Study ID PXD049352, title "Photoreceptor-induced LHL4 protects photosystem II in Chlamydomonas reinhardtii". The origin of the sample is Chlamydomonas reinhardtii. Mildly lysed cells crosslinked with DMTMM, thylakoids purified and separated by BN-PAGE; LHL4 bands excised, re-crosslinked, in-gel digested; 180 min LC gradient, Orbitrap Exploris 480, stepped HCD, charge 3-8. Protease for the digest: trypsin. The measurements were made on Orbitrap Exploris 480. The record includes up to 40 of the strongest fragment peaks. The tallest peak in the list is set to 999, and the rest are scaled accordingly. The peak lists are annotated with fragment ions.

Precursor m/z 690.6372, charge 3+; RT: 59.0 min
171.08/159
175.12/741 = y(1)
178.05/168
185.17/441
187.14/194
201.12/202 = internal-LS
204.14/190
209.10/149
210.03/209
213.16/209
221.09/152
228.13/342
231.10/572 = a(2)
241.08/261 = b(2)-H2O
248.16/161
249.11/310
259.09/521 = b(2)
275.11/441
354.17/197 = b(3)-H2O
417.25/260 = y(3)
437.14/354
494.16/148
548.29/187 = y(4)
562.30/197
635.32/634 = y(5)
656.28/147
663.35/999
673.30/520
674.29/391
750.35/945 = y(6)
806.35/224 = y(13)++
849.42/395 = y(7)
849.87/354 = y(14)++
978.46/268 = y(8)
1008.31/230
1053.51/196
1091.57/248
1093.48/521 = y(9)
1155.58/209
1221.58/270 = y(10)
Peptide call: EELSTEC(cam)KDEVDSMIER
Assignment confidence: 99%
Mods: carbamidomethylation on C7
Elemental formula: C82H136N22O36S2
Theoretical neutral mass: 2068.8929 Da
Share of listed intensity explained: 49%
Backbone bonds with an ion: 12 of 16
From protein: Golgi apparatus protein 1 (CHLRE_12g512000v5, A0A2K3D2H8)
Taxon: Chlamydomonas reinhardtii